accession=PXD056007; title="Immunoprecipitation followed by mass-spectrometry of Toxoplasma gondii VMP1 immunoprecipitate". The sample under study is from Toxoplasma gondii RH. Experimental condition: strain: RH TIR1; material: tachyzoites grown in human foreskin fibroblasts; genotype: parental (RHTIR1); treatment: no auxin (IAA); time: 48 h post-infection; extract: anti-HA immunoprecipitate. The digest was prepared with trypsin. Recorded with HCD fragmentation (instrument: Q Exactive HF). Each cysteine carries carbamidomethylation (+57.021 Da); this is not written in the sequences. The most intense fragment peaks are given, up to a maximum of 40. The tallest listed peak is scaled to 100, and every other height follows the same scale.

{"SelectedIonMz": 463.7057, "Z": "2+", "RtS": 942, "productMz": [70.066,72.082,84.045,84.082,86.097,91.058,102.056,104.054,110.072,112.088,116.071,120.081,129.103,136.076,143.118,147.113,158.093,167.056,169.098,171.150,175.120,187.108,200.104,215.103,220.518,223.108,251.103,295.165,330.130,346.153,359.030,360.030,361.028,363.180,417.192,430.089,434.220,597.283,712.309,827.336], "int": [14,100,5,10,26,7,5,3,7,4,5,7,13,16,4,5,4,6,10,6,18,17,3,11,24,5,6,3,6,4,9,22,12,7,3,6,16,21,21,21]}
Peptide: VDDYAGMR
Estimated confidence: 0.99
Molecular formula: C38H59N11O14S; Share of listed intensity explained: 55%; Bonds covered: 6 of 7; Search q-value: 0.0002; Observed mass: 925.397 Da; Order not shown by the fragments: G6-M7
What each peak is: 72.082 = imm(V); 104.054 = imm(M); 112.088 = imm(R-NH3); 136.076 = imm(Y); 158.093 = y1-NH3; 175.120 = y1; 187.108 = a2; 215.103 = b2; 330.130 = b3; 346.153 = y3-NH3; 363.180 = y3; 417.192 = y4-NH3; 434.220 = y4; 597.283 = y5; 712.309 = y6; 827.336 = y7